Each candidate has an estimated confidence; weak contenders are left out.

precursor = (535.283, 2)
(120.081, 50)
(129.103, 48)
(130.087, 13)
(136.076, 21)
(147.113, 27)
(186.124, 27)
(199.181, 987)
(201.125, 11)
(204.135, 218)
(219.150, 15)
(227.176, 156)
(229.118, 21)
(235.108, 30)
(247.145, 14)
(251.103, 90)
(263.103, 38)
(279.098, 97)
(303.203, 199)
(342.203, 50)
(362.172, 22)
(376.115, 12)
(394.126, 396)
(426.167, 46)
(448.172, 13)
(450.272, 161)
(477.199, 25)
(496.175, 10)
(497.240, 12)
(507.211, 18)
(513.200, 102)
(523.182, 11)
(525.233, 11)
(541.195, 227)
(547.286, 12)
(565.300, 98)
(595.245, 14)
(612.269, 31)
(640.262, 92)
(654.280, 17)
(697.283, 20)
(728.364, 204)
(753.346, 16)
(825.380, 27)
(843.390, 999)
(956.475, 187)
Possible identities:
1) LIN(+0.98)YDFVGK [very strong]
Modified residues: deamidation on N3; Monoisotopic mass: 1068.5492 Da; Bond coverage: 8 of 8; Taxon: Homo sapiens; Neutral mass: 1068.551 Da
Ions assigned: 120.081 immonium F, 129.103 y1-H2O+, 130.087 y1-NH3+, 136.076 immonium Y, 147.113 y1+, 186.124 y2-H2O+, 199.181 a2+, 201.125 internal IN(+0.98)-CO, 204.135 y2+, 219.150 internal FV-CO, 227.176 b2+, 229.118 internal IN(+0.98), 235.108 internal DF-CO, 247.145 internal FV, 251.103 internal N(+0.98)Y-CO, 263.103 internal DF, 279.098 internal N(+0.98)Y, 303.203 y3+, 342.203 b3+, 362.172 internal DFV, 394.126 internal N(+0.98)YD, 426.167 internal YDF, 450.272 y4+, 507.211 internal IN(+0.98)YD, 525.233 internal YDFV, 541.195 internal N(+0.98)YDF, 547.286 y5-H2O+, 565.300 y5+, 728.364 y6+, 825.380 y7-H2O+, 843.390 y7+, 956.475 y8+

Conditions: Sample: Homo sapiens. The peptide ions were fragmented by HCD.